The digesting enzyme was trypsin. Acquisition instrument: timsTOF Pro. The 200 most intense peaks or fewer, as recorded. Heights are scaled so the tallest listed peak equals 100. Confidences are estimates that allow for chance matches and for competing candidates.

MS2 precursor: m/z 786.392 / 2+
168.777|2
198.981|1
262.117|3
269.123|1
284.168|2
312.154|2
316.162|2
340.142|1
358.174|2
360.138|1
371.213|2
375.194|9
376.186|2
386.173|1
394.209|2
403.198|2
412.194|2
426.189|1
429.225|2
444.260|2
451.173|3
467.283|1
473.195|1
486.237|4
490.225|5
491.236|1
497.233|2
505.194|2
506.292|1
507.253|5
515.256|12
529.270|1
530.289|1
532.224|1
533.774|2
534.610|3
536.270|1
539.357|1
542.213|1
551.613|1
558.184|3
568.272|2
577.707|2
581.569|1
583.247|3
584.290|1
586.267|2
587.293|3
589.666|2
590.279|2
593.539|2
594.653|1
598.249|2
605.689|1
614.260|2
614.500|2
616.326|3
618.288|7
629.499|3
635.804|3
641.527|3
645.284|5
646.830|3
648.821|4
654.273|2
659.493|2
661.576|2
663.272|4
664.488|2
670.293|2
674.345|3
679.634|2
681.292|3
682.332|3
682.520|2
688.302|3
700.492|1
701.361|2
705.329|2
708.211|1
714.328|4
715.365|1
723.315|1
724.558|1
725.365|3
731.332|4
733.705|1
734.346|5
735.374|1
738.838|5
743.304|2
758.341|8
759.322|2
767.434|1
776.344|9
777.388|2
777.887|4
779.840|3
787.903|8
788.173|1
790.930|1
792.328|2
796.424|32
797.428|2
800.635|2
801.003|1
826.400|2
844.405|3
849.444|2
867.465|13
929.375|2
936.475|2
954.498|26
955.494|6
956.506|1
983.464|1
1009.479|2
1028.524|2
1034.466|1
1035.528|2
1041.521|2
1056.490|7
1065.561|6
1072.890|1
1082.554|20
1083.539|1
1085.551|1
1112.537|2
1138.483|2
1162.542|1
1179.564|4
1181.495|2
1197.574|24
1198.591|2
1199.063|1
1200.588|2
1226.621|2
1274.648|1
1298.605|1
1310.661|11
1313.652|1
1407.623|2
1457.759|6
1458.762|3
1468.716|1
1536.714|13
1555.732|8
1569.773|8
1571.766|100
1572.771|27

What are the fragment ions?
262.117 b2, 284.168 y2, 358.174 b3-NH3, 375.194 b3, 376.186 internal-FLD, 473.195 b4-NH3, 490.225 b4, 515.256 y5, 568.272 y6-H2O, 590.279 y12-H2O 2+, 618.288 b5, 646.830 y13-H2O 2+, 688.302 b6-NH3, 705.329 b6, 758.341 b7-H2O, 759.322 b7-NH3, 776.344 b7, 777.388 p-H2O 2+, 777.887 p-NH3 2+, 796.424 y8, 797.428 y8 isotope, 849.444 y9-H2O, 867.465 y9, 936.475 y10-H2O, 954.498 y10, 955.494 y10 isotope, 956.506 y10 2nd isotope, 1082.554 y11, 1179.564 y12-H2O, 1197.574 y12, 1310.661 y13, 1457.759 y14, 1458.762 y14 isotope, 1571.766 p, 1572.771 p isotope

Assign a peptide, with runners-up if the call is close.
NFLDQSAPLASGSHK
Confidence: 99%